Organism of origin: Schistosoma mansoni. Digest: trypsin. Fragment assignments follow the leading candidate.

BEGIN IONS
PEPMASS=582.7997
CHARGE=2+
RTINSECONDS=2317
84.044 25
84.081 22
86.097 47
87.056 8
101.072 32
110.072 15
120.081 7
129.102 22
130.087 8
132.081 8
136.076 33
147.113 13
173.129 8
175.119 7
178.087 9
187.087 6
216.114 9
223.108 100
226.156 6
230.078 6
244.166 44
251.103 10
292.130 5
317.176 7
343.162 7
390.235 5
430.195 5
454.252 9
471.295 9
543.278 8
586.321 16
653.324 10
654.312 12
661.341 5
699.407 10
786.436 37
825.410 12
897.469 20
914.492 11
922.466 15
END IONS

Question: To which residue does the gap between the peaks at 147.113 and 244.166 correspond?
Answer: Here the gap is 97.053, a match for proline (P) with its residue mass of 97.053.

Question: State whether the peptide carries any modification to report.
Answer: No, none.

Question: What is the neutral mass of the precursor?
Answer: First m/z − 1.00728, then × 2: 1163.585 Da.

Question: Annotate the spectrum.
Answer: Q-NH3 immonium (84.044); K-NH3 immonium (84.081); L/I immonium (86.097); N immonium (87.056); Q immonium (101.072); y1-H2O (129.102); y1-NH3 (130.087); Y immonium (136.076); y1 (147.113); a2 (223.108); y2-H2O (226.156); int(DN) (230.078); y2 (244.166); b2 (251.103); int(YQ) (292.130); int(LDN) (343.162); int(SLDN) (430.195); y4 (471.295); y5 (586.321); y6 (699.407); y7 (786.436); y8-NH3 (897.469); y8 (914.492)

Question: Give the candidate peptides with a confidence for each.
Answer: SYQSLDNLPK
Est. probability: 0.99
Other possibilities: n/a

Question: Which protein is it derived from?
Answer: Phosphorylase b kinase regulatory subunit (A0A3Q0KRG1), residues 662 to 671.